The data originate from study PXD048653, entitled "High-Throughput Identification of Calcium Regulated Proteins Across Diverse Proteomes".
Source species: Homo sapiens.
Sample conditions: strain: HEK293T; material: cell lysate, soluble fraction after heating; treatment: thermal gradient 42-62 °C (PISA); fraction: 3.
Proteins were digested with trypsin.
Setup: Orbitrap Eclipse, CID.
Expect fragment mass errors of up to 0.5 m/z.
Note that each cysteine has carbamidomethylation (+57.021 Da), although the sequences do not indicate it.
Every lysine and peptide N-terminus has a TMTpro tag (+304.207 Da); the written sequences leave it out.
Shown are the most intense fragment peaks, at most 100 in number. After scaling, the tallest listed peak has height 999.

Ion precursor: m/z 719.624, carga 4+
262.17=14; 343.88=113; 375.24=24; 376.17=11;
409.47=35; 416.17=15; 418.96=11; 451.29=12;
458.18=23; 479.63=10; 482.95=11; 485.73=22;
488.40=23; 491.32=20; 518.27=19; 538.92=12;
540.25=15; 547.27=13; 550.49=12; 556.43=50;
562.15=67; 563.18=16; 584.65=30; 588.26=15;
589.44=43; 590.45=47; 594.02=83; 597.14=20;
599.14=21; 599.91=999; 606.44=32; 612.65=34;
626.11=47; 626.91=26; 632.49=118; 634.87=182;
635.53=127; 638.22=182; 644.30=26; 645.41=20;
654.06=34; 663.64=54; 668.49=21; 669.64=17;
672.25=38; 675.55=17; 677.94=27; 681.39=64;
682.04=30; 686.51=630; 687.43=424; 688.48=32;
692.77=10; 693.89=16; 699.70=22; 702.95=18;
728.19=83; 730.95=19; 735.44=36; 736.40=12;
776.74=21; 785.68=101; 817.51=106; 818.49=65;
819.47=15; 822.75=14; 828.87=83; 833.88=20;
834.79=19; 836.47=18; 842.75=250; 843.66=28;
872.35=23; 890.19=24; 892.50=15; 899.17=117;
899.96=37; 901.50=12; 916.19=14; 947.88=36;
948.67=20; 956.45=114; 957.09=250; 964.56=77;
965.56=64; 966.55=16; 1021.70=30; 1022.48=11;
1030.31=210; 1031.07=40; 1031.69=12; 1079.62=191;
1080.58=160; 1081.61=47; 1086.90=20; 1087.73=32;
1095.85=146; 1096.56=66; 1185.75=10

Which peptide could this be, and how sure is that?
WDETKGEDNIDFMPTILSR (0.99)

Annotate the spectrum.
y6²⁺	343.88
y3	375.24
y4	488.40
b1	491.32
y5	589.44
b2	606.44
b5²⁺	634.87
y11²⁺	654.06
y6-H2O	668.49
y6	686.51
b7²⁺	728.19
b3	735.44
b3+i	736.40
b8²⁺	785.68
y7	817.51
b9²⁺	842.75
b10²⁺	899.17
b11²⁺	956.45
y8	964.56
b12²⁺	1030.31
y9	1079.62
y9+i	1080.58
b13²⁺	1095.85